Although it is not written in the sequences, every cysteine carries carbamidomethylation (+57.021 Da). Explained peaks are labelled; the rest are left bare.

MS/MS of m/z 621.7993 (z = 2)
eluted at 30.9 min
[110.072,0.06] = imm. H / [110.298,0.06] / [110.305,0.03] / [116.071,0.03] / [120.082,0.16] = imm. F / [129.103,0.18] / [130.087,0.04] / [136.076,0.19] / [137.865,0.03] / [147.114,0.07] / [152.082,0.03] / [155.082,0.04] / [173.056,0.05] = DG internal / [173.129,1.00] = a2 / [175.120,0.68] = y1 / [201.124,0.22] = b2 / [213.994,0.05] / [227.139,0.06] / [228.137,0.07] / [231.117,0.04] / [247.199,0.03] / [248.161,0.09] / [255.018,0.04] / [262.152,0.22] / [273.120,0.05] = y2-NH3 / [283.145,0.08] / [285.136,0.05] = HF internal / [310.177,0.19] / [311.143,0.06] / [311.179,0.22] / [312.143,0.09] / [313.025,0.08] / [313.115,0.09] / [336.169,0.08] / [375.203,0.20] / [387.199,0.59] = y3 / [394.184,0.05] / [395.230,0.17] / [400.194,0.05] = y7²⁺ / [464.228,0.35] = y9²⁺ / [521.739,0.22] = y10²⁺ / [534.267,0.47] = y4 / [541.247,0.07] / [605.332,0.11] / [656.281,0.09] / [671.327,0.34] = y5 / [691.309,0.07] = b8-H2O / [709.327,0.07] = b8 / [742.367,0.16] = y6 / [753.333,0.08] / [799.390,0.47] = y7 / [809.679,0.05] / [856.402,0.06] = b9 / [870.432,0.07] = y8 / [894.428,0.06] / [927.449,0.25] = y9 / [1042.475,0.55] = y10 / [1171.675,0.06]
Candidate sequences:
1. SLDGAGAHFPDR | confident, 99%
Modifications: none; Molecular formula: C53H79N17O18; Precursor mass error: +4.1 ppm; Source protein: Thioredoxin domain-containing protein 15 (TXNDC15, Q96J42); Position in protein: 132-143; Residues the ladder does not order: S1-L2, P10-D11

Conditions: Biological source: Homo sapiens. The method of fragmentation was HCD.